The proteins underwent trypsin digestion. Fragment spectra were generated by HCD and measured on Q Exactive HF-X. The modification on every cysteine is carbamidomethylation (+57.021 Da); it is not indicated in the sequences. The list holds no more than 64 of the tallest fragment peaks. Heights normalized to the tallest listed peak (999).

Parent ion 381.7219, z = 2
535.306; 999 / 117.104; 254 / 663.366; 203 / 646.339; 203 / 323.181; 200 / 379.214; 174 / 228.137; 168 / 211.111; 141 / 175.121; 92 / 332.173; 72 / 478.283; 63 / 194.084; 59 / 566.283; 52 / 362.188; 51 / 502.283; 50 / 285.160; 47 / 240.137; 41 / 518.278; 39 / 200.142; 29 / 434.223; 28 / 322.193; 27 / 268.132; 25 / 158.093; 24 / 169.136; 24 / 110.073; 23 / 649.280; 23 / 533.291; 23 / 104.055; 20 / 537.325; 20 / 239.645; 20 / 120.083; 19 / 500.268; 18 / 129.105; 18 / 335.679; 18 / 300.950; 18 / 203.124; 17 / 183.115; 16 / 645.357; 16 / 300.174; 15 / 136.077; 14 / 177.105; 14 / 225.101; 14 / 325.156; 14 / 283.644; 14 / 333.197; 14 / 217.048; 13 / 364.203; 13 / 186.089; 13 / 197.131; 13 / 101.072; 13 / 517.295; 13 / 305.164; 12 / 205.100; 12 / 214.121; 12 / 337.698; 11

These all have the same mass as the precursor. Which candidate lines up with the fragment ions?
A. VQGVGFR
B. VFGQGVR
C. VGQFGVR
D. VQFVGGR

A - VQGVGFR. The counts of b and y ions that match are 9 for A, 2 for B, 5 for C and 4 for D.

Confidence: very high, 99%
Matched peaks: 101.072 (imm. Q), 120.083 (imm. F), 158.093 (y1-NH3), 175.121 (y1), 177.105 (internal GF-CO), 186.089 (internal QG), 200.142 (a2), 205.100 (internal GF), 211.111 (b2-NH3), 214.121 (internal GVG), 228.137 (b2), 239.645 (y4++), 268.132 (b3-NH3), 285.160 (b3), 305.164 (y2-NH3), 322.193 (y2), 362.188 (y3-NH3), 379.214 (y3), 478.283 (y4), 518.278 (y5-NH3), 535.306 (y5), 646.339 (y6-NH3), 663.366 (y6)